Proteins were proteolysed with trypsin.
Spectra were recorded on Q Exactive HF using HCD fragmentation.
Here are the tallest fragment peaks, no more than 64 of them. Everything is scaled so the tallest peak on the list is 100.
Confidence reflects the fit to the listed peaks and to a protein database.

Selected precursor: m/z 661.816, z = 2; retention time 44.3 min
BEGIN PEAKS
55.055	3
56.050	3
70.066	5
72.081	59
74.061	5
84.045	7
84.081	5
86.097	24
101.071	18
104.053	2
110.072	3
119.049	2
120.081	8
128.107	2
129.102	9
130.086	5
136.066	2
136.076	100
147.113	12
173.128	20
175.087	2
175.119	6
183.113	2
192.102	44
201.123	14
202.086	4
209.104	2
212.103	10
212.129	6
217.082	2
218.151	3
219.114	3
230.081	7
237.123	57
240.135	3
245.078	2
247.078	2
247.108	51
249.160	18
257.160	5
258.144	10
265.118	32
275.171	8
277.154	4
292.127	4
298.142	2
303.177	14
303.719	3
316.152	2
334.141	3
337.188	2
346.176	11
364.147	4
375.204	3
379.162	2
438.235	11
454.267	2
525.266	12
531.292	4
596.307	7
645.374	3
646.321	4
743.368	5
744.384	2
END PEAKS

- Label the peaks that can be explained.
  72.081 imm(V); 74.061 imm(T); 84.045 imm(Q-NH3); 84.081 imm(K-NH3); 101.071 imm(Q); 120.081 imm(F); 129.102 y(1)-H2O; 130.086 y(1)-NH3; 136.076 imm(Y); 147.113 y(1); 173.128 int. TV-CO; 183.113 int. TV-H2O; 201.123 int. TV; 217.082 int. TD; 219.114 int. FA; 237.123 a(2); 247.108 b(2)-H2O; 257.160 y(2)-H2O; 258.144 y(2)-NH3; 265.118 b(2); 275.171 y(2); 292.127 int. YQ; 298.142 int. VTD-H2O; 316.152 int. VTD; 334.141 int. DFA; 346.176 b(3)-H2O; 379.162 int. SYQ; 438.235 y(3); 525.266 y(4); 596.307 y(5); 743.368 y(6)

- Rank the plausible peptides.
    YTVTDFASYQK [almost certain]

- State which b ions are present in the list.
  b2.